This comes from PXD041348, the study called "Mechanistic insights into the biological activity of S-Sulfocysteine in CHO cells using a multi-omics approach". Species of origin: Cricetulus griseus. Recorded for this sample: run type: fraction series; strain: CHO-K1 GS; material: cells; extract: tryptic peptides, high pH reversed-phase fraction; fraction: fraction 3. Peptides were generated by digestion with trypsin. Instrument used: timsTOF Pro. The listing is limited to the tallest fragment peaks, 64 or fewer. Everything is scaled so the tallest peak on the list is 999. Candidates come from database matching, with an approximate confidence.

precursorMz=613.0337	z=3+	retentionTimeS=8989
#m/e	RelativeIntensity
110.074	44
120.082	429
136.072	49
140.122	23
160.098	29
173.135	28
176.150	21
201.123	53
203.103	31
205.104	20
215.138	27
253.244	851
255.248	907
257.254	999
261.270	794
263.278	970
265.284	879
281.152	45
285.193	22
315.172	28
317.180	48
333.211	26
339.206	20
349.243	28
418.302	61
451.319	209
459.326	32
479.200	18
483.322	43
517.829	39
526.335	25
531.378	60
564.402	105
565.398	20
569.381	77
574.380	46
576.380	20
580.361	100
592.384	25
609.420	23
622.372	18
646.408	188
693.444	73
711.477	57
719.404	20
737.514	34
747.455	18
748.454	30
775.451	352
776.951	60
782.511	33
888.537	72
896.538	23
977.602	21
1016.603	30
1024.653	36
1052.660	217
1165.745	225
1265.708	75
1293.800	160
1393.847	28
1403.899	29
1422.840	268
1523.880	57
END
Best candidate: [+304.2071]-LLDEIQQLEK[+304.2071] [90%]
Chemical formula: C70[13C]14H143N15[15N]4O25
Theoretical neutral mass: 1836.0854 Da
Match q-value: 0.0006
Precursor neutral mass: 1836.079 Da
Fragment ions: 451.319 = y1, 580.361 = y2, 693.444 = y3, 418.302 = b1, 531.378 = b2, 646.408 = b3, 775.451 = b4, 888.537 = b5, 1016.603 = b6, 747.455 = a4
Probable co-eluting peptide: [+304.2071]-K[+304.2071]VESLQEEIAFLK[+304.2071]/4 at m/z 612.37, with 564.402 = y2, 782.511 = y4, 1052.660 = b4, 1165.745 = b5, 1293.800 = b6, 1422.840 = b7